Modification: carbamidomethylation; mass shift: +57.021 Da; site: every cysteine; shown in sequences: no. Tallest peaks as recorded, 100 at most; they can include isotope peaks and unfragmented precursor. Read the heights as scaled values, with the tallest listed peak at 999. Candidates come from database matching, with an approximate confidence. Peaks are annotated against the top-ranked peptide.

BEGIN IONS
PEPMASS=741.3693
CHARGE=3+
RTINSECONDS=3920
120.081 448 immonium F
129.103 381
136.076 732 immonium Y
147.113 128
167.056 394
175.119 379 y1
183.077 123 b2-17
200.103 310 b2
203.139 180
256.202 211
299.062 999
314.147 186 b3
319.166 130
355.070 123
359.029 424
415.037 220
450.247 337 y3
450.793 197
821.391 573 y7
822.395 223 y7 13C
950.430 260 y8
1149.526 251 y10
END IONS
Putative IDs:
#1 AQNLYQELLAQEGQADFQR (high)
Calculated monoisotopic mass: 2221.0764 Da; Mass error: +4.4 ppm; Intensity explained: 53%; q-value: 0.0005; Protein: Apolipoprotein B (APOB, A0A3Q2HRX3); Protein positions: 4136-4154; Precursor neutral mass: 2221.086 Da

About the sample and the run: Sample source (organism): Equus caballus. Experimental condition: material: synovial fluid; extract: ProteoMiner depleted. The proteins underwent trypsin digestion. Mass spectrometer: Q Exactive.